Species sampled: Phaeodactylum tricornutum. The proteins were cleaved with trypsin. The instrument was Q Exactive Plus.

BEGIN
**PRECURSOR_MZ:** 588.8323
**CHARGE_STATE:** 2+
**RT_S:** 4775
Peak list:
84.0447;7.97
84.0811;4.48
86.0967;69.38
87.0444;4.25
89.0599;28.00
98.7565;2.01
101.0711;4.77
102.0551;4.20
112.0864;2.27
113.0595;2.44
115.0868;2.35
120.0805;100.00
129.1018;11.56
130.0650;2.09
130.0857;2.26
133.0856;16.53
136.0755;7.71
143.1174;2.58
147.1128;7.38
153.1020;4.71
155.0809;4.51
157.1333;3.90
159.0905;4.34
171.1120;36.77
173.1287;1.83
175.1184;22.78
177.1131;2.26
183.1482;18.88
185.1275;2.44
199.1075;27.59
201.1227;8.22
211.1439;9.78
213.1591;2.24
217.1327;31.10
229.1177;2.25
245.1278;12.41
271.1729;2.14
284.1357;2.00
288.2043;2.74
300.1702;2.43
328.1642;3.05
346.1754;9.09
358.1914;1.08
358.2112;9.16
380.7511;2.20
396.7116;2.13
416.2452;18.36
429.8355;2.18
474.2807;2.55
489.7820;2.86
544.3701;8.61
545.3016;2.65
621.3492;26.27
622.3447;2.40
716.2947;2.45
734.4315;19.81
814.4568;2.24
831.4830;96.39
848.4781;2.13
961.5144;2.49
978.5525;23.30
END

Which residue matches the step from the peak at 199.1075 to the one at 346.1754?
For a gap of 147.0679, the match is phenylalanine (F), with residue mass 147.0684.

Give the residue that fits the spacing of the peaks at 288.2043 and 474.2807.
Observed difference: 186.0764. Matching residue: tryptophan (W). Residue mass: 186.0793.

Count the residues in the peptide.
It has 9 residues.

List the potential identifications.
TPFPLFWLR [confident, 99%]

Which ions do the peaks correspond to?
120.0805	immonium F
831.4830	y6
86.0967	immonium L/I
171.1120	a2
217.1327	internal PF-CO
199.1075	b2
621.3492	y4
978.5525	y7
175.1184	y1
734.4315	y5
183.1482	internal PL-CO
416.2452	y6^2
245.1278	internal PF
211.1439	internal PL
358.2112	internal FPL
346.1754	b3
159.0905	immonium W
328.1642	b3-H2O
489.7820	y7^2
288.2043	y2
474.2807	y3
300.1702	internal WL
112.0864	immonium R-NH3
814.4568	y6-NH3
271.1729	y2-NH3

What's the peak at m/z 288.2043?
m/z 288.2043: y2, the last 2 residues (LR), charge 1+.

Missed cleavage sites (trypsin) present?
None present.

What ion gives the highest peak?
The ion immonium F gives the peak at m/z 120.0805; it corresponds to the immonium ion of phenylalanine.

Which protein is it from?
very-long-chain (3R)-3-hydroxyacyl-CoA dehydratase (PHATRDRAFT_44831, B7FVT1), residues 140 to 148.